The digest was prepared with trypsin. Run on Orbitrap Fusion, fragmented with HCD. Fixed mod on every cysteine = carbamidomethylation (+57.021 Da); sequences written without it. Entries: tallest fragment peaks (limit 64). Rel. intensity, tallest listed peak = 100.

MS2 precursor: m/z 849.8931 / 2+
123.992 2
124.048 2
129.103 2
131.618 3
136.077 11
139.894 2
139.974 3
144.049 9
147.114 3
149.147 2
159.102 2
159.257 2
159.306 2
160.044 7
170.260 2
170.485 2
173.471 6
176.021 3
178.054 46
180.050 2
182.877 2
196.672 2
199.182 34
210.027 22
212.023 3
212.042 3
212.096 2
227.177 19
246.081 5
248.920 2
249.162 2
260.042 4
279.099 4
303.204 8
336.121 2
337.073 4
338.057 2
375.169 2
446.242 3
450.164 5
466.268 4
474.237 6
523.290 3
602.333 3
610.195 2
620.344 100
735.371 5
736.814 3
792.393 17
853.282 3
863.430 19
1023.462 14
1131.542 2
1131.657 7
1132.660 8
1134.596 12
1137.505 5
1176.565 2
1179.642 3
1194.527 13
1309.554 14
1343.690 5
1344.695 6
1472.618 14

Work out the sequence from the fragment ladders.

Precursor at m/z 849.8931 and 2+, hence neutral mass 1697.772 Da.

y series, read from the C-terminus, starting from water plus a proton (19.018):
y1 147.114: +128.096 = K
y ion 303.204: +156.090 = a gap that fits R, or G + V (order open)
y ion 466.268: +163.064 = Y
y ion 523.290: +57.022 = G
y ion 620.344: +97.054 = P
y ion 735.371: +115.027 = D
y ion 792.393: +57.022 = G
y ion 863.430: +71.037 = A
y ion 1023.462: +160.032 = C(+57.02)
y ion 1137.505: +114.043 = N
y ion 1194.527: +57.022 = G
y ion 1309.554: +115.027 = D
y ion 1472.618: +163.064 = Y
Delta (MH+ - last y): 226.16 = perhaps L/I + L/I

Sequence with mass gaps: (226.16 Da)YDGNCAGDPGY(156.090 Da)K.

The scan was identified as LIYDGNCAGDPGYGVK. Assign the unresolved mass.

LI weighs 226.168, for the gap of 226.16.
GV weighs 156.090, for the gap of 156.090.
Peptide mass: 1697.772 Da (calculated).

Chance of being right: 99%
Assigned peaks:
ion	m/z
y1-H2O	129.103
imm Y	136.077
y1	147.114
a2	199.182
b2	227.177
YD internal	279.099
y3	303.204
YDG internal	336.121
PGYG internal	375.169
YDGN internal	450.164
y4	466.268
PGYGV internal	474.237
y5	523.290
y6	620.344
y7	735.371
y14++	736.814
y8	792.393
y9	863.430
y10	1023.462
y11	1137.505
y12	1194.527
y13	1309.554
y14	1472.618